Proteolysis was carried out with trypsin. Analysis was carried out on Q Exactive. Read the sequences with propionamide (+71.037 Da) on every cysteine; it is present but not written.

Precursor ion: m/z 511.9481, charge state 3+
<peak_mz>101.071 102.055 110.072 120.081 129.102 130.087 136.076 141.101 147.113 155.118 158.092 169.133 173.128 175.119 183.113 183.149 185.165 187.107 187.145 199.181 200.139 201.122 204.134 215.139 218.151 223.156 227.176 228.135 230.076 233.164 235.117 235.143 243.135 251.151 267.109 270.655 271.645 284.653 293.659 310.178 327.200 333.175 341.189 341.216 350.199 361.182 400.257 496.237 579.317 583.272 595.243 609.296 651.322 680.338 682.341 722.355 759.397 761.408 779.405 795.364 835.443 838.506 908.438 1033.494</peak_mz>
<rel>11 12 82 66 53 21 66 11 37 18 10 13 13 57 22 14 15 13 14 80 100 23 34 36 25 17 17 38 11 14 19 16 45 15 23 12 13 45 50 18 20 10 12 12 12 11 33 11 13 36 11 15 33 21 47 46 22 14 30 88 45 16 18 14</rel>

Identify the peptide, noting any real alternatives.
* HLPHTLLAGNAFSR (99%)

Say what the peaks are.
110.07 -> immonium H, 120.08 -> immonium F, 175.12 -> y1, 293.66 -> b5^2, 722.36 -> y7, 284.65 -> b5-H2O^2, 243.14 -> b4^2, 835.44 -> y8, 651.32 -> y6, 223.16 -> a2, 251.15 -> b2, 350.20 -> b6^2, 158.09 -> y1-NH3